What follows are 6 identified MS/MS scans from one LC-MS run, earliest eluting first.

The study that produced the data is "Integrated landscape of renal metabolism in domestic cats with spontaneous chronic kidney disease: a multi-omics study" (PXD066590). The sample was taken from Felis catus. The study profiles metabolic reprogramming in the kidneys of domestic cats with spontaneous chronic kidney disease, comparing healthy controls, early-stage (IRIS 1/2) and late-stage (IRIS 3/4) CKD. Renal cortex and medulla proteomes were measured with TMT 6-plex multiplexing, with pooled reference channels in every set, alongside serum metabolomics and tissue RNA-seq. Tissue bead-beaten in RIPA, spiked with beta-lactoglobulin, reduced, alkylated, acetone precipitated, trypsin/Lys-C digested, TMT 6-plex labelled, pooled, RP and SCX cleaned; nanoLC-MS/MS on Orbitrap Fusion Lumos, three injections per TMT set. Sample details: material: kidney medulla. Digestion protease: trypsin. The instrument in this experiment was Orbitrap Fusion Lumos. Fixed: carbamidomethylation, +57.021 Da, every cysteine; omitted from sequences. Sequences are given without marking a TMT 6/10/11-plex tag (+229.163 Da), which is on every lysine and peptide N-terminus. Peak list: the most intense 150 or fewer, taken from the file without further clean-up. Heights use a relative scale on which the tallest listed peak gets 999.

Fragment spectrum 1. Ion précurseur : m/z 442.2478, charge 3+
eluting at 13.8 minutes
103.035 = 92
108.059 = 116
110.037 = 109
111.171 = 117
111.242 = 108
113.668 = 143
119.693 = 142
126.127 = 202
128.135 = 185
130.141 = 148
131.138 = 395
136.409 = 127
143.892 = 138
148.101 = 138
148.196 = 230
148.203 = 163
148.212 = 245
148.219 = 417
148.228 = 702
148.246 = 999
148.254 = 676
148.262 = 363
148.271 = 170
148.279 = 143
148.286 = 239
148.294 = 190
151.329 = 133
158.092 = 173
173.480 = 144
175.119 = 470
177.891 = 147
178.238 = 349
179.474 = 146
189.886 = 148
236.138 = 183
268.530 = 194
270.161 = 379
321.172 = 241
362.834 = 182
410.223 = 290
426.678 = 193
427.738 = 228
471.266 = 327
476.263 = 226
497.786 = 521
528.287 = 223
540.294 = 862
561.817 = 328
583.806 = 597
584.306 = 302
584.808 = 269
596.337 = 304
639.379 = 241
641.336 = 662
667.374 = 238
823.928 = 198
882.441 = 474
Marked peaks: 126.127 (tag reporter); 128.135 (tag reporter); 130.141 (tag reporter); 131.138 (tag reporter); 158.092 (y1-NH3); 175.119 (y1); 236.138 (y5²⁺); 427.738 (b7²⁺); 471.266 (y5); 528.287 (y6); 540.294 (b10²⁺); 641.336 (b5)
Top candidate: EGAGPRGAGPAR
Est. probability: 90%
Mods: only the fixed ones
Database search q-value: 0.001
Organism: Felis catus

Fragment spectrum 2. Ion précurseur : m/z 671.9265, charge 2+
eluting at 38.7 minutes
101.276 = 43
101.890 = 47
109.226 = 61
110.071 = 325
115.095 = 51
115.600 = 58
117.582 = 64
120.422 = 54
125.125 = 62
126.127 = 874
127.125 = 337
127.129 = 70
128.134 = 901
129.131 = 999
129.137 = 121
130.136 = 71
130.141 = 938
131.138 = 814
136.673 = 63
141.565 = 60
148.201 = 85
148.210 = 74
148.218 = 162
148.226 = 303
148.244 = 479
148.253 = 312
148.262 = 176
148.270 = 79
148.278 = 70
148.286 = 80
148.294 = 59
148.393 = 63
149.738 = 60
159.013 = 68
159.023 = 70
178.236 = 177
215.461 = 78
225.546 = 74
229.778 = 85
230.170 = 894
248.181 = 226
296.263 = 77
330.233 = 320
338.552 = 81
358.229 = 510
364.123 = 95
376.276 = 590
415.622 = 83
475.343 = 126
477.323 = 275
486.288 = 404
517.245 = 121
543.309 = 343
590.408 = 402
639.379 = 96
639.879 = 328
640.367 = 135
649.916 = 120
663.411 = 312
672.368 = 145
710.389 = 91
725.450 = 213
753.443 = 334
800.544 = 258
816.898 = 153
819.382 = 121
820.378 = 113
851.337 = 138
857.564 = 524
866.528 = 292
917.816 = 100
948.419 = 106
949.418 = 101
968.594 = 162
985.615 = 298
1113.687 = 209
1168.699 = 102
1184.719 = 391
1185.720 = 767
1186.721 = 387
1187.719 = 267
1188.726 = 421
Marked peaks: 126.127 (tag reporter); 127.125 (tag reporter); 127.129 (tag reporter); 128.134 (tag reporter); 129.131 (tag reporter); 129.137 (tag reporter); 130.136 (tag reporter); 130.141 (tag reporter); 131.138 (tag reporter); 230.170 (whole tag); 330.233 (a1); 358.229 (b1); 376.276 (y1); 477.323 (y2); 486.288 (b2); 543.309 (b3); 590.408 (y3); 640.367 (b4); 663.411 (precursor-NH3²⁺); 725.450 (a5); 753.443 (b5); 800.544 (y5); 857.564 (y6); 866.528 (b6); 968.594 (y7-NH3); 985.615 (y7)
Top candidate: QQGPILTK
Est. probability: 99%
Mods: only the fixed ones
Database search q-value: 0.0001
Organism: Felis catus

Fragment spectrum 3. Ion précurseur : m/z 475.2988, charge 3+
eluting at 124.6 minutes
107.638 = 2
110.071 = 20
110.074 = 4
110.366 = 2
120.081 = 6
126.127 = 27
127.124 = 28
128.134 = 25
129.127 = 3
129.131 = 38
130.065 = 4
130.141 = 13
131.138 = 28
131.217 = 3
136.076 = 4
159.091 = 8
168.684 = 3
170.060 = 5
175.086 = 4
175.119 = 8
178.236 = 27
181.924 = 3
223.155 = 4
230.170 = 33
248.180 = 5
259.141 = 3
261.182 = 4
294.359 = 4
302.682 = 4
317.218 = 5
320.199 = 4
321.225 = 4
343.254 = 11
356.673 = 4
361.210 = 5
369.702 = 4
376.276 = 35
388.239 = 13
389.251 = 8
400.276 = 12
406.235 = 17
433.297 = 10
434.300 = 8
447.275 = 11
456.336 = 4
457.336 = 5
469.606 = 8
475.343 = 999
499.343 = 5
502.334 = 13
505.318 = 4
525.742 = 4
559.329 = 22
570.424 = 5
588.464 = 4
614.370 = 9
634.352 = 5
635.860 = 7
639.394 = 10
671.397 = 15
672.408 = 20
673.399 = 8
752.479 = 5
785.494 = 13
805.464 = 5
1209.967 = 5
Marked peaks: 110.071 (imm. H); 126.127 (tag reporter); 127.124 (tag reporter); 128.134 (tag reporter); 129.127 (tag reporter); 129.131 (tag reporter); 130.141 (tag reporter); 131.138 (tag reporter); 175.119 (y1); 230.170 (whole tag); 259.141 (y2-NH3); 320.199 (y5²⁺); 389.251 (y3); 502.334 (y4); 559.329 (b3); 639.394 (y5); 672.408 (b4); 752.479 (y6); 785.494 (b5)
Top candidate: SLEILHILTR
Est. probability: 99%
Mods: only the fixed ones
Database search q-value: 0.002
Organism: Felis catus

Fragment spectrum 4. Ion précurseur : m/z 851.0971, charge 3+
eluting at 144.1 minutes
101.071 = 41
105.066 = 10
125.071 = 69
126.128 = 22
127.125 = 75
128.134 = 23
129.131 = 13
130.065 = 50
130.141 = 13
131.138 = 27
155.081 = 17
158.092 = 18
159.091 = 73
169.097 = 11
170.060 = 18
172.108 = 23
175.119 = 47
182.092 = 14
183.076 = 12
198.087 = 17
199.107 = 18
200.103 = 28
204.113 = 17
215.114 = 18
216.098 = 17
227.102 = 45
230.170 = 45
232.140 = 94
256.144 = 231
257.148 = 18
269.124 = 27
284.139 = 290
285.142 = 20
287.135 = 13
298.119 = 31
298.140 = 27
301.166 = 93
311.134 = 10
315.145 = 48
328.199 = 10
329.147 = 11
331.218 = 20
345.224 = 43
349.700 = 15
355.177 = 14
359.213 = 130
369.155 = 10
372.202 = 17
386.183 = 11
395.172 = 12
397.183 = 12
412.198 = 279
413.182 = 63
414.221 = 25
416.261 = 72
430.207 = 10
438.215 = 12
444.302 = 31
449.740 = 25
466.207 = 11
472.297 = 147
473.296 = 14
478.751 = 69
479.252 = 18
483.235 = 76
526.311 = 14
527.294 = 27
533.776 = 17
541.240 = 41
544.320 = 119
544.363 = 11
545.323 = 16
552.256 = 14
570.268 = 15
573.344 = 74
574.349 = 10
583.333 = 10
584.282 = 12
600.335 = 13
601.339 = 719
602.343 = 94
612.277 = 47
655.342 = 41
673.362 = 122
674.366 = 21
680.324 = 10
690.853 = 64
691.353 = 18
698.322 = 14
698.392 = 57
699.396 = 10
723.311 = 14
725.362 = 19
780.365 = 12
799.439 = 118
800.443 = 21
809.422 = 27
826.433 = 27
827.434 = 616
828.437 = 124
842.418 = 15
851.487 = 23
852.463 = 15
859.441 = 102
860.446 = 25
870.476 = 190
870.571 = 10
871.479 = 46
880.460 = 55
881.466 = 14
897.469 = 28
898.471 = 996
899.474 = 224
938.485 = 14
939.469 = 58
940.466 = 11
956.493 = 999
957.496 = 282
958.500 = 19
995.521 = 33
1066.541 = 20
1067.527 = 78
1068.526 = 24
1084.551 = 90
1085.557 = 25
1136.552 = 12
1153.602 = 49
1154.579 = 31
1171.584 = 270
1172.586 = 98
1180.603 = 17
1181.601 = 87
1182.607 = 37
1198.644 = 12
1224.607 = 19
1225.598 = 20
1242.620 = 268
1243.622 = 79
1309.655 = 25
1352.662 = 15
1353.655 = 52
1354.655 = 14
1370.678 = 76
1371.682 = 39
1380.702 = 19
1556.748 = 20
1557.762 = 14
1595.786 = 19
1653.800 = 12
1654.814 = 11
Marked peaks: 101.071 (imm. Q); 126.128 (tag reporter); 127.125 (tag reporter); 128.134 (tag reporter); 129.131 (tag reporter); 130.141 (tag reporter); 131.138 (tag reporter); 158.092 (y1-NH3); 159.091 (imm. W); 169.097 (int AP); 172.108 (int QA-CO); 175.119 (y1); 198.087 (int SQ-H2O); 199.107 (int EP-CO); 200.103 (int QA); 215.114 (y2-NH3); 216.098 (int SQ); 227.102 (int EP); 230.170 (whole tag); 232.140 (y2); 256.144 (int PW-CO); 257.148 (int PW-CO 13C); 269.124 (int QAS-H2O); 284.139 (int PW); 285.142 (int PW 13C); 287.135 (int QAS); 298.140 (int PEA); 311.134 (int EQA-H2O); 315.145 (int WQ); 328.199 (y3-NH3); 329.147 (int EQA); 331.218 (a1); 345.224 (y3); 355.177 (int APW); 359.213 (b1); 386.183 (int WQA); 395.172 (int PWE-H2O); 412.198 (int PWQ); 413.182 (int PWE); 416.261 (y4); 444.302 (a2); 472.297 (b2); 473.296 (b2 13C); 478.751 (y8²⁺); 479.252 (y8²⁺ 13C); 483.235 (int APWQ); 527.294 (y5-NH3); 533.776 (y9-H2O²⁺); 541.240 (int QPWE); 544.320 (y5); 545.323 (y5 13C); 570.268 (int PWQAS); 573.344 (a3); 574.349 (a3 13C); 583.333 (b3-H2O); 601.339 (b3); 602.343 (b3 13C); 612.277 (int PWEQA); 673.362 (y6); 674.366 (y6 13C); 698.322 (int PWQASQ); 698.392 (b4); 699.396 (b4 13C); 725.362 (int PWEQAL); 799.439 (a5); 800.443 (a5 13C); 809.422 (b5-H2O); 827.434 (b5); 828.437 (b5 13C); 842.418 (y7-NH3); 859.441 (y7); 860.446 (y7 13C); 870.476 (a6); 871.479 (a6 13C); 880.460 (b6-H2O); 881.466 (b6-H2O 13C); 898.471 (b6); 899.474 (b6 13C); 938.485 (y8-H2O); 939.469 (y8-NH3); 940.466 (y8-NH3 13C); 956.493 (y8); 957.496 (y8 13C); 958.500 (y8 13C2); 995.521 (b7); 1066.541 (y9-H2O); 1067.527 (y9-NH3); 1068.526 (y9-NH3 13C); 1084.551 (y9); 1085.557 (y9 13C); 1153.602 (a8); 1171.584 (y10); 1172.586 (y10 13C); 1181.601 (b8); 1182.607 (b8 13C); 1224.607 (y11-H2O); 1225.598 (y11-NH3); 1242.620 (y11); 1243.622 (y11 13C); 1309.655 (b9); 1352.662 (y12-H2O); 1353.655 (y12-NH3); 1354.655 (y12-NH3 13C); 1370.678 (y12); 1371.682 (y12 13C); 1380.702 (b10); 1556.748 (y13); 1557.762 (y13 13C); 1595.786 (b12); 1653.800 (y14); 1654.814 (y14 13C)
Top candidate: ELEPEAPWQASQPWEQALGR
Est. probability: 99%
Mods: only the fixed ones
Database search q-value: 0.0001
Organism: Felis catus

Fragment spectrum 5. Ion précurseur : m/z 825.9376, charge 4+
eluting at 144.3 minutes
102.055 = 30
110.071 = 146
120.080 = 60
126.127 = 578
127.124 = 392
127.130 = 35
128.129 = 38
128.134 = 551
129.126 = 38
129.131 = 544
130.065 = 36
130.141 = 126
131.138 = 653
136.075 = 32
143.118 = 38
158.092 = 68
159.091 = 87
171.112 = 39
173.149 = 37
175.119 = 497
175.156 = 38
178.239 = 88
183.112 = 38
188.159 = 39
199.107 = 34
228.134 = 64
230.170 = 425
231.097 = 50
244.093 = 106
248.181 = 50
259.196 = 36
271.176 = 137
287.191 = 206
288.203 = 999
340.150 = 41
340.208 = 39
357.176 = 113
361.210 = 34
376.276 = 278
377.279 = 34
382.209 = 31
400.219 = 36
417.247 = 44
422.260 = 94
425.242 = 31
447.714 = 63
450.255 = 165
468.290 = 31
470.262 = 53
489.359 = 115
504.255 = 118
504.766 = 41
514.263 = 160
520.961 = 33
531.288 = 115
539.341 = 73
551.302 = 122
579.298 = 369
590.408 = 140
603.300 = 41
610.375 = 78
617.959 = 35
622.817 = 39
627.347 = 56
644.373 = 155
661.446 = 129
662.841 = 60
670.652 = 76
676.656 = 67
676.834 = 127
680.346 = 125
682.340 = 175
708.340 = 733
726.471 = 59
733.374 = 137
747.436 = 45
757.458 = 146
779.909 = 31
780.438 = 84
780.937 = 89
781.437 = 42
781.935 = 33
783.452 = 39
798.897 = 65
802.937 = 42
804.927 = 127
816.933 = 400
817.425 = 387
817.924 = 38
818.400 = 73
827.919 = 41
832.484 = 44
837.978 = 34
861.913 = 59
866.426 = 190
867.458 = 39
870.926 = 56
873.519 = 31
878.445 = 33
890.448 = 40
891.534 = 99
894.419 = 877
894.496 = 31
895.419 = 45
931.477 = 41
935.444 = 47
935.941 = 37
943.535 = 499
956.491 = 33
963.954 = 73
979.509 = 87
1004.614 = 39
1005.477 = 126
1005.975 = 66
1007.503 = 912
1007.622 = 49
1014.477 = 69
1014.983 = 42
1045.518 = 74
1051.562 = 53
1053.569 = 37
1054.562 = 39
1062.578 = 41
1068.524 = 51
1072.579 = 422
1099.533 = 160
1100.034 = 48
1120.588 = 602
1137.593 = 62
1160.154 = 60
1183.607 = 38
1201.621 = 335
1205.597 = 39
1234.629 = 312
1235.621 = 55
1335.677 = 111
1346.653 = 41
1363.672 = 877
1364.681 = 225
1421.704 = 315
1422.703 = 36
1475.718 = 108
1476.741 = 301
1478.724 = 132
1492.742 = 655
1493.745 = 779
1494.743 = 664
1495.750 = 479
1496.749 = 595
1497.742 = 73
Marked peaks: 102.055 (imm. E); 110.071 (imm. H); 120.080 (imm. F); 126.127 (tag reporter); 127.124 (tag reporter); 127.130 (tag reporter); 128.129 (tag reporter); 128.134 (tag reporter); 129.126 (tag reporter); 129.131 (tag reporter); 130.141 (tag reporter); 131.138 (tag reporter); 230.170 (whole tag); 287.191 (y3-NH3²⁺); 361.210 (b1); 376.276 (y1); 377.279 (y1 13C); 489.359 (y2); 590.408 (y3); 603.300 (b9²⁺); 661.446 (y4); 676.656 (b17³⁺); 676.834 (b10²⁺); 733.374 (b11²⁺); 798.897 (b12²⁺); 818.400 (b6); 861.913 (b14-H2O²⁺); 870.926 (b14²⁺); 873.519 (y6-H2O); 891.534 (y6); 931.477 (b7); 935.444 (b15²⁺); 935.941 (b15²⁺ 13C); 963.954 (b16²⁺); 1004.614 (y7); 1005.477 (b17-H2O²⁺); 1005.975 (b17-H2O²⁺ 13C); 1014.477 (b17²⁺); 1014.983 (b17²⁺ 13C); 1068.524 (b8); 1099.533 (b19²⁺); 1100.034 (b19²⁺ 13C); 1205.597 (b9)
Top candidate: MSTGPDIHHFIMGSEGTLGVITEATIK
Est. probability: 90%
Mods: only the fixed ones
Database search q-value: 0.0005
Organism: Felis catus
Further peaks fit a co-eluting peptide: GYEEWLLNEIR, 2+, precursor 825.94. Ions: 175.119 (y1); 288.203 (y2); 417.247 (y3); 450.255 (b2); 531.288 (y4); 579.298 (b3); 644.373 (y5); 708.340 (b4); 757.458 (y6); 894.419 (b5); 943.535 (y7); 1007.503 (b6); 1072.579 (y8); 1120.588 (b7); 1201.621 (y9); 1234.629 (b8); 1363.672 (b9); 1364.681 (y10)

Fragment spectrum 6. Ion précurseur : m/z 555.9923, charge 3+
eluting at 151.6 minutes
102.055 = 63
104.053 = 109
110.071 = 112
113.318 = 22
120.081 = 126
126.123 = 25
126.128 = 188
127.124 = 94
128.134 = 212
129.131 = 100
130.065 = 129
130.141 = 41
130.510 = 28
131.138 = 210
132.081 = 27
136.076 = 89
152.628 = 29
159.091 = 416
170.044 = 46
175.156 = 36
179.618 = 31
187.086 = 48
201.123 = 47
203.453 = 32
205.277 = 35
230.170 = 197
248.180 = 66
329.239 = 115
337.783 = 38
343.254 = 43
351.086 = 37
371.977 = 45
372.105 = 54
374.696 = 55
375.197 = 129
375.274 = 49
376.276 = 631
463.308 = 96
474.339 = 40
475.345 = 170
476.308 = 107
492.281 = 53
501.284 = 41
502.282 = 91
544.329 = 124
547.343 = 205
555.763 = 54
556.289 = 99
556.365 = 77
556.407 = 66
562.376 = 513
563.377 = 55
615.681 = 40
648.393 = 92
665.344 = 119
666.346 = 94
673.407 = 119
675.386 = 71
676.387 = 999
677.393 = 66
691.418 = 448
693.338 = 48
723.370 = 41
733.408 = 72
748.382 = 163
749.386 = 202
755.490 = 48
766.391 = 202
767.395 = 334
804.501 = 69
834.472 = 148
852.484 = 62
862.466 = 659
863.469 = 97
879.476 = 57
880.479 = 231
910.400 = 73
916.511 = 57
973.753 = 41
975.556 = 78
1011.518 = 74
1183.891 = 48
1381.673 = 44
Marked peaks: 102.055 (imm. E); 120.081 (imm. F); 126.123 (tag reporter); 126.128 (tag reporter); 127.124 (tag reporter); 128.134 (tag reporter); 129.131 (tag reporter); 130.141 (tag reporter); 131.138 (tag reporter); 159.091 (imm. W); 230.170 (whole tag); 329.239 (b1); 376.276 (y1); 475.345 (y2); 476.308 (b2); 547.343 (b3); 562.376 (y3); 563.377 (y3 13C); 648.393 (a4); 673.407 (y4-H2O); 676.387 (b4); 677.393 (b4 13C); 691.418 (y4); 804.501 (y5); 834.472 (a5); 862.466 (b5); 863.469 (b5 13C); 975.556 (b6)
Top candidate: VFAEWLESVK
Est. probability: 99%
Mods: only the fixed ones
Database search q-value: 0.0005
Organism: Felis catus